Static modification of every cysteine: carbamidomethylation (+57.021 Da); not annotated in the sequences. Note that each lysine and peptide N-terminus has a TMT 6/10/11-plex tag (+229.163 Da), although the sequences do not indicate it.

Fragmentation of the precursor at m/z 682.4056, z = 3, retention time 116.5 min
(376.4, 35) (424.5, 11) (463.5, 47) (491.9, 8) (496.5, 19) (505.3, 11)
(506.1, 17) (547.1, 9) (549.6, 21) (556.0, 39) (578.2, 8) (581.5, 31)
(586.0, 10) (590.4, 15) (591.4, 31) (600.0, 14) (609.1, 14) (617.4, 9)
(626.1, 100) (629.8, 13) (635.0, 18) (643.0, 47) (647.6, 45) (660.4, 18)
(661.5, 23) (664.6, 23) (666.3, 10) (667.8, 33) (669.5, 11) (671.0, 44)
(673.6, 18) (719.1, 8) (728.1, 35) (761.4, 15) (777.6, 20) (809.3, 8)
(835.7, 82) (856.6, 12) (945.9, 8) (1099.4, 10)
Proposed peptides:
* VVAPNVSLTSAVSQSK: strong, 90%
Modifications: only the fixed ones; Calculated monoisotopic mass: 2044.1934 Da; Backbone bonds with an ion: 6 of 15; Species: Homo sapiens; Observed mass: 2044.195 Da; Stretches of unproven order: V1-L8, S10-A11, V12-S13
Annotation:
b11-H2O 2+	626.1
b15 2+	835.7
y2	463.5
b9 2+	556.0
b13 2+	728.1
y1	376.4
y3	591.4
y4-NH3	661.5
y5	777.6
b8-H2O 2+	496.5
b11 2+	635.0
b10-H2O 2+	590.4
b8 2+	505.3
b9-H2O 2+	547.1
b13-H2O 2+	719.1

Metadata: The biological material was derived from Homo sapiens. Sample conditions: run type: fraction series; material: hiPSC-derived pancreatic endocrine cells and adult pancreatic islets (mixed in TMT pool); extract: basic pH reversed-phase peptide fraction. The digestion used trypsin. Fragment spectra were generated by CID and measured on Orbitrap Fusion. The fragment scans are low resolution (about ±0.5 m/z).